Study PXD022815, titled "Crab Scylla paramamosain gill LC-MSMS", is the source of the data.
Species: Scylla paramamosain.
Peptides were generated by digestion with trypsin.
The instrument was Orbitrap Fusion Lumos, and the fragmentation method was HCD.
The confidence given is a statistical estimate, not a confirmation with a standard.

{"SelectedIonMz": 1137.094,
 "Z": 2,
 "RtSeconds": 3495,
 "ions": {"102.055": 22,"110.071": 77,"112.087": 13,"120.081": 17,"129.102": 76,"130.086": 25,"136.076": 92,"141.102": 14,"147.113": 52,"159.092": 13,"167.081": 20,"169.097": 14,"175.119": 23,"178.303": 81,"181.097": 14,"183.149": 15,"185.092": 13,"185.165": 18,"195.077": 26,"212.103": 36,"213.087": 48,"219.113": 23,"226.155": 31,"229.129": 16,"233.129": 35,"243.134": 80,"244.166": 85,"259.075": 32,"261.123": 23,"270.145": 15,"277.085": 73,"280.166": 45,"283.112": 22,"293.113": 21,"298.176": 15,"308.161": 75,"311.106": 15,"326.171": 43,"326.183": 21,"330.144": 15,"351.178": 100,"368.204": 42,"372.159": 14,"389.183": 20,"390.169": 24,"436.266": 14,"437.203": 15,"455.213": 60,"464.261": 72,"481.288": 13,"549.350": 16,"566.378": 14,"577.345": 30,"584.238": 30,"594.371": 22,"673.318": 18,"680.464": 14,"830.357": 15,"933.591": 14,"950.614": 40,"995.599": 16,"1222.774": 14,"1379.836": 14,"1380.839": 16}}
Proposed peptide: [Gln->pyro-Glu]-QTLEM[Oxidation]YESATGIPNRLLLPK - probable
PTMs: cyclisation to pyroglutamate on the N-terminus and oxidation on M5; Theoretical neutral mass: 2272.1773 Da; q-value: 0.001; Order taken from the database: Q1-T2, M5-E7, S8-I12, P13-L18
Ions assigned: 136.076 (imm(Y)); 244.166 (y2); 129.102 (y1-H2O); 308.161 (b3-H2O); 455.213 (b4); 147.113 (y1); 213.087 (b2); 326.171 (b3); 368.204 (internal PNR); 950.614 (y8); 226.155 (y2-H2O); 584.238 (b5-H2O); 195.077 (b2-H2O); 130.086 (y1-NH3); 390.169 (internal LEM[Oxidation]); 594.371 (internal PNRLL); 102.055 (imm(E)); 1380.839 (y13+i); 830.357 (b7-CH4SO); 298.176 (a3); 437.203 (b4-H2O); 372.159 (internal LEM[Oxidation]-H2O); 933.591 (y8-NH3); 1379.836 (y13); 185.092 (a2); 112.087 (imm(R-NH3)); 481.288 (internal IPNR)